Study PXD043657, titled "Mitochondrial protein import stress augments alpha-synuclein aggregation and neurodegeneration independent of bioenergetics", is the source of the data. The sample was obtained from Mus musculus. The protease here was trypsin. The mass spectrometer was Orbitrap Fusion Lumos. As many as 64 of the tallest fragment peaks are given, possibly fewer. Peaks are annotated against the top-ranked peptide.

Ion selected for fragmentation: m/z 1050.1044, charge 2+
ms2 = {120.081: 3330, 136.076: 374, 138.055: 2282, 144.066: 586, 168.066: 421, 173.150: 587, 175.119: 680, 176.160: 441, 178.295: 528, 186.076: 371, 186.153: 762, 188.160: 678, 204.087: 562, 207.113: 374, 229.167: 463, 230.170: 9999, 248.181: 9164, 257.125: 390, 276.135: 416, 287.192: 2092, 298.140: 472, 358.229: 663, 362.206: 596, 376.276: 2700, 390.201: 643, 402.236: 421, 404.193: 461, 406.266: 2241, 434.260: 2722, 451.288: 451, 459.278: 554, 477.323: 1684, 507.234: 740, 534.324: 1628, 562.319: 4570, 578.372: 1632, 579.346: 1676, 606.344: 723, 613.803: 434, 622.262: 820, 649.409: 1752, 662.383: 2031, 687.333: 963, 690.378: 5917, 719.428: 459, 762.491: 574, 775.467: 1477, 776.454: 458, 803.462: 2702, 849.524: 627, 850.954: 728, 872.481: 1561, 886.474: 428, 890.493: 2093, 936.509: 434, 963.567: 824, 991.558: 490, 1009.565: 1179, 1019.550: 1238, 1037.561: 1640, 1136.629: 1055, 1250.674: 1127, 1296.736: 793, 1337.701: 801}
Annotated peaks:
m/z 376.276: y1
m/z 477.323: y2
m/z 578.372: y3
m/z 649.409: y4
m/z 762.491: y5
m/z 849.524: y6
m/z 963.567: y7
m/z 1296.736: y10
m/z 287.192: b1
m/z 434.260: b2
m/z 562.319: b3
m/z 690.378: b4
m/z 803.462: b5
m/z 890.493: b6
m/z 1037.561: b7
m/z 1136.629: b8
m/z 1250.674: b9
m/z 1337.701: b10
m/z 872.481: b6-18
m/z 1019.550: b7-18
m/z 406.266: a2
m/z 534.324: a3
m/z 662.383: a4
m/z 775.467: a5
m/z 1009.565: a7
m/z 257.125: int. QQ
m/z 276.135: int. FQ
m/z 404.193: int. FQQ
m/z 120.081: immonium F
m/z 230.170: whole tag
Putative IDs:
1) (+229.16)-GFQQISFVNSIATTK(+229.16), probability 99%
Molecular formula: C90[13C]8H157N21[15N]2O27; Precursor error: +5.4 ppm; Share of listed intensity explained: 67%; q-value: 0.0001; From protein: DNA topoisomerase 2-beta (Top2b, Q64511); Residues: 316-330; Species: Mus musculus; Neutral mass: 2098.194 Da